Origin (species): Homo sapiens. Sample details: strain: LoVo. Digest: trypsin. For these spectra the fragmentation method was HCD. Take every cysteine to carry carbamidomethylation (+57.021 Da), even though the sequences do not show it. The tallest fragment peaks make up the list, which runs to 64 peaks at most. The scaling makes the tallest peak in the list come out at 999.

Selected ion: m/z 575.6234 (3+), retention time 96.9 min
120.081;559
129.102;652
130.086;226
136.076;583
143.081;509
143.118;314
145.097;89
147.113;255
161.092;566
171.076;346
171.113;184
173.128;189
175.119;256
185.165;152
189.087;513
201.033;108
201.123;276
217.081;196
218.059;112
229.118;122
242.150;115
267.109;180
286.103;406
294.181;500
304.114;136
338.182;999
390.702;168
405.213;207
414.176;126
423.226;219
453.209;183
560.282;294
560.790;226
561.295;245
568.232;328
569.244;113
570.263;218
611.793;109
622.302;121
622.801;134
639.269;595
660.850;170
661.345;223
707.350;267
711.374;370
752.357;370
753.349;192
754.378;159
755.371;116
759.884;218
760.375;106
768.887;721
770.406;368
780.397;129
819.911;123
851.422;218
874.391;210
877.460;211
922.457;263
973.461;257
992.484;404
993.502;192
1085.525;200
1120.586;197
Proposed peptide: STDTSLKDGLFHEFK (secure)
Mods: none; Theoretical neutral mass: 1723.8417 Da; Share of listed intensity explained: 55%; Bond coverage: 12 of 14; Source protein: Msx2-interacting protein (SPEN, Q96T58); Location: 346-360; Neutral mass: 1723.848 Da; Stretches of unproven order: S1-T2, S5-L6
Fragment assignments:
- 120.08: imm F
- 129.10: y1-H2O
- 130.09: y1-NH3
- 143.12: GL-CO internal
- 147.11: y1
- 161.09: a2
- 171.08: b2-H2O
- 171.11: GL internal
- 173.13: SL-CO internal
- 189.09: b2
- 201.12: SL internal
- 217.08: TD internal
- 267.11: HE internal
- 286.10: b3-H2O
- 294.18: y2
- 304.11: b3
- 405.21: y3-H2O
- 414.18: FHE internal
- 423.23: y3
- 453.21: b9++
- 560.28: y4
- 560.79: y9++
- 561.30: y9++ iso1
- 660.85: y11++
- 707.35: y5
- 711.37: y12++
- 759.88: y13-H2O++
- 760.38: y13-NH3++
- 768.89: y13++
- 877.46: y7
- 992.48: y8
- 1120.59: y9